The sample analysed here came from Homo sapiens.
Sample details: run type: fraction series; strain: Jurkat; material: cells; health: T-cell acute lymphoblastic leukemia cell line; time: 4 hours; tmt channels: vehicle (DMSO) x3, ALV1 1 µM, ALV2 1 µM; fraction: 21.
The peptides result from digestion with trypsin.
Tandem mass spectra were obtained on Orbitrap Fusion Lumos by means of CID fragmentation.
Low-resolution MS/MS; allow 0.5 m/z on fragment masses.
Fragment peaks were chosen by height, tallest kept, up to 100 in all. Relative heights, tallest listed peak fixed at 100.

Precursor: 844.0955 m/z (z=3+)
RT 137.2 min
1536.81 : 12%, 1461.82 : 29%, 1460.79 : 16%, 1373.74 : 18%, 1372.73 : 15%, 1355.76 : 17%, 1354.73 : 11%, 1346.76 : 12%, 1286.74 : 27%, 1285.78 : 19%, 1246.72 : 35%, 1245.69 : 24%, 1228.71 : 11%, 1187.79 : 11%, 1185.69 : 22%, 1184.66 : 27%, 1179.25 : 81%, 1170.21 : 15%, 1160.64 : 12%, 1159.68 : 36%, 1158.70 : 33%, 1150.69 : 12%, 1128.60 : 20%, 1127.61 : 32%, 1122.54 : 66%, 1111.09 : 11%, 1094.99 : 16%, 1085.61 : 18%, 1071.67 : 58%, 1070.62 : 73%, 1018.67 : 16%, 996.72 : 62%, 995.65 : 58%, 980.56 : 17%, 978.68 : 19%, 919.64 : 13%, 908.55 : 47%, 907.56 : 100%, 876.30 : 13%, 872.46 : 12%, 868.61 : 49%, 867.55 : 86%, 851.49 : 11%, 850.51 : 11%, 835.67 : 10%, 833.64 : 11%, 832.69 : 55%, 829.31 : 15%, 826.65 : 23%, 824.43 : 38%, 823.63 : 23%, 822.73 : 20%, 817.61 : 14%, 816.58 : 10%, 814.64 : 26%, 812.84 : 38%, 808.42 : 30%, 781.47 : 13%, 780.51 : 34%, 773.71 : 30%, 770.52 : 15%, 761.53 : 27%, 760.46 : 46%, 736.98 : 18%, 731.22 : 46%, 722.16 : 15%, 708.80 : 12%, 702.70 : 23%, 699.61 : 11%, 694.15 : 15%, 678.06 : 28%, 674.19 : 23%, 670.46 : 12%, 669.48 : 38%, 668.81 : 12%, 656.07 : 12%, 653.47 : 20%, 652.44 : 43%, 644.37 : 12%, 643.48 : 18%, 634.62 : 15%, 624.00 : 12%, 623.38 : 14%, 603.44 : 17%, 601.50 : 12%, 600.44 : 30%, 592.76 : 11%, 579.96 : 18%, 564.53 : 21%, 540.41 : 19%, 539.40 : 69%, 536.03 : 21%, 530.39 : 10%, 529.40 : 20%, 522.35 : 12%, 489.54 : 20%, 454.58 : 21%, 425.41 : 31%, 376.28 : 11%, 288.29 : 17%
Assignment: (+229.16)-LSVAC(+57.02)FYGGTSYQSQINHIR (very high, 99%)
Formula: C109[13C]4H173N30[15N]O33S | Calculated monoisotopic mass: 2529.2637 Da | Mass error: +0.4 ppm | Share of listed intensity explained: 58% | Bond coverage: 16 of 19 | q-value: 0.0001 | Source protein: ATP-dependent RNA helicase DDX50 (DDX50, Q9BQ39) | Protein positions: 238-257 | Measured neutral mass: 2529.265 Da | Order taken from the database: L1-V3, I19-R20
Fragment ions: y2 +IR = 288.29 | y3 +H = 425.41 | y4 +N = 539.40 | y5 +I = 652.44 | y6 +Q = 780.51 | y7 +S = 867.55 | y8 +Q = 995.65 | y9 +Y = 1158.70 | y9(2+) = 579.96 | y10 +S = 1245.69 | y10(2+) = 623.38 | y11 +T = 1346.76 | y11(2+) = 674.19 | y12(2+) +G = 702.70 | y13 +G = 1460.79 | y13(2+) = 731.22 | y14(2+) +Y = 812.84 | b3 +(+229.16)-LSV = 529.40 | b4 +A = 600.44 | b5 +C(+57.02) = 760.46 | b6 +F = 907.56 | b7 +Y = 1070.62 | b8 +G = 1127.61 | b9 +G = 1184.66 | b10 +T = 1285.78 | b10(2+) = 643.48 | b11 +S = 1372.73 | b13(2+) +YQ = 832.69 | b16(2+) +SQI = 996.72 | y4-NH3 = 522.35 | y7-NH3 = 850.51 | y10-NH3 = 1228.71 | b11-H2O = 1354.73 | b11-H2O(2+) = 678.06 | b13-H2O(2+) = 823.63 | y4 13C = 540.41 | b4 13C = 601.50 | y5 13C = 653.47 | b5 13C = 761.53 | y6 13C = 781.47 | y7 13C = 868.61 | b6 13C = 908.55 | b7 13C = 1071.67 | b8 13C = 1128.60 | b9 13C = 1185.69